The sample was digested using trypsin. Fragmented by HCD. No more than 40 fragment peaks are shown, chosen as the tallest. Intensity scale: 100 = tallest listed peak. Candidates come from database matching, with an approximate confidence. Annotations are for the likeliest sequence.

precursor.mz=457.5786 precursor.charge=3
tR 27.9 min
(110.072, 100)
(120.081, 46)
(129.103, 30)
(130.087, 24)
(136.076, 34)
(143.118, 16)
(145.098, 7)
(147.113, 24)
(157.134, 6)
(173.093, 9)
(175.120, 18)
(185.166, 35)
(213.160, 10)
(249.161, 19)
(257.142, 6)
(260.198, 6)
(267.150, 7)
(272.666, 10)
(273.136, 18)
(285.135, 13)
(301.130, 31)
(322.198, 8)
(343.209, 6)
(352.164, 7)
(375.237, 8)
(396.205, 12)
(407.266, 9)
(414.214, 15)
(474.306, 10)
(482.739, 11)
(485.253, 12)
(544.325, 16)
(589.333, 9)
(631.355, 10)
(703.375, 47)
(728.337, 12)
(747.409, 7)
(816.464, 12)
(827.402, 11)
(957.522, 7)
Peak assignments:
147.113  y1
260.198  y2
407.266  y3
544.325  y4
272.666  y4 2+
322.198  y5 2+
957.522  y8
301.130  b2
414.214  b3
485.253  b4
728.337  b6
827.402  b7
482.739  b8 2+
129.103  y1-H2O
130.087  y1-NH3
396.205  b3-H2O
273.136  a2
257.142  int. HF-CO
285.135  int. HF
352.164  int. DVH
110.072  immonium H
120.081  immonium F
136.076  immonium Y
ID: HYIAQDVHFLK
Conf.: 99%
Alternatives: none found
Calculated mass: 1369.7143 Da
Precursor mass error: -0.2 ppm
Intensity explained: 66%
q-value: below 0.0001